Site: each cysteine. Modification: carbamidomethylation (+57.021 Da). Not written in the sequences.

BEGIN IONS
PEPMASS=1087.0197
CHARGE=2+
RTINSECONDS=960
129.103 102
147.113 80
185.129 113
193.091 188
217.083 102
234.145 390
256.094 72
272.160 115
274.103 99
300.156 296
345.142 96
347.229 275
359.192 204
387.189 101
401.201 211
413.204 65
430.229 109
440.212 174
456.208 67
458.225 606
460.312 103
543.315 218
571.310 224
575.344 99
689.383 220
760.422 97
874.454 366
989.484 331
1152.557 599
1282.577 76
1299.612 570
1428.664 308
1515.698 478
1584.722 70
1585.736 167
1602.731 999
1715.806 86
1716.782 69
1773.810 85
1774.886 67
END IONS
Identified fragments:
147.11 y1
234.15 y2
347.23 y3
460.31 y4
575.34 y5
689.38 y6
760.42 y7
874.45 y8
989.48 y9
1152.56 y10
1299.61 y11
1428.66 y12
1515.70 y13
1602.73 y14
1715.81 y15
185.13 b2
300.16 b3
401.20 b4
458.23 b5
571.31 b6
129.10 y1-H2O
1584.72 y14-H2O
440.21 b5-H2O
272.16 a3
430.23 a5
543.32 a6
217.08 DT internal
256.09 DTG-H2O internal
274.10 DTG internal
345.14 ADTG internal
359.19 TGIS internal
387.19 DTGI internal
Candidates, best first:
1. LADTGISSEFYDNANDLLSK	0.99
PTMs: none
Calculated mass: 2172.0223 Da
Error: +1.2 ppm
Source protein: Complement component C8 alpha chain (C8A, P07357)
Location: 220-239
Order not fixed by the main ion series: L1-A2

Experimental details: Sample source (organism): Homo sapiens. Fragmented using HCD.